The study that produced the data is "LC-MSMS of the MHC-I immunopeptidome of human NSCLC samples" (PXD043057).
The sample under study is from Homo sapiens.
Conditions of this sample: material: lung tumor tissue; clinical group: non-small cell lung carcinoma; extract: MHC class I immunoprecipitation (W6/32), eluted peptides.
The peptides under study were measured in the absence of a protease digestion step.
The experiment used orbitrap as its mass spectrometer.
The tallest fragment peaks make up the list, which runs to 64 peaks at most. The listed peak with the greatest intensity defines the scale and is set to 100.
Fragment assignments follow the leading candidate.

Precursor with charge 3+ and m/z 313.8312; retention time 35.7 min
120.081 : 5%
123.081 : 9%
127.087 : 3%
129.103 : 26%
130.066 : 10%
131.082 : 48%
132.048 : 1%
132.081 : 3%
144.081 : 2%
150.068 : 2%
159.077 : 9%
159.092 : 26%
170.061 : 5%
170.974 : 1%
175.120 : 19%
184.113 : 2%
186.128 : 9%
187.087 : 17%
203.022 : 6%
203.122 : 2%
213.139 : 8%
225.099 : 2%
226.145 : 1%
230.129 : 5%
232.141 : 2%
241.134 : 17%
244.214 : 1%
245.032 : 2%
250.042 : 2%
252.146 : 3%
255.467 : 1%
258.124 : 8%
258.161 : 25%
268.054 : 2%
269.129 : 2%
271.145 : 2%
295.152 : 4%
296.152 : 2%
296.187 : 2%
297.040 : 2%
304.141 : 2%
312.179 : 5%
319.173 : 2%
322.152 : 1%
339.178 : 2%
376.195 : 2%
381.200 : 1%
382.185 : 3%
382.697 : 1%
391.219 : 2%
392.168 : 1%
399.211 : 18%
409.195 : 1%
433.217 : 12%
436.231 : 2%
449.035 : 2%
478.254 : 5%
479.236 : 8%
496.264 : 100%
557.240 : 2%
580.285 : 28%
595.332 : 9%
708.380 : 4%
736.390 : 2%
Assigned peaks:
| m/z | ion |
|---|---|
| 175.120 | y1 |
| 312.179 | y2 |
| 399.211 | y3 |
| 496.264 | y4 |
| 595.332 | y5 |
| 159.077 | b2 |
| 295.152 | y2-NH3 |
| 381.200 | y3-H2O |
| 382.185 | y3-NH3 |
| 478.254 | y4-H2O |
| 479.236 | y4-NH3 |
| 382.697 | y6-NH3^2+ |
| 131.082 | a2 |
| 225.099 | int(SH) |
| 230.129 | int(AW-CO) |
| 258.124 | int(AW) |
| 304.141 | int(PSH-H2O) |
| 322.152 | int(PSH) |
| 159.092 | W immonium |
Top hit: SAWVPSHR [confident, 99%]
Modified residues: none
Elemental formula: C42H62N14O11
Calculated monoisotopic mass: 938.4722 Da
Bond coverage: 6 of 7
From protein: Inverted formin-2 (INF2, Q27J81)
Protein positions: 548-555
Observed mass: 938.472 Da
Order not fixed by the main ion series: S1-A2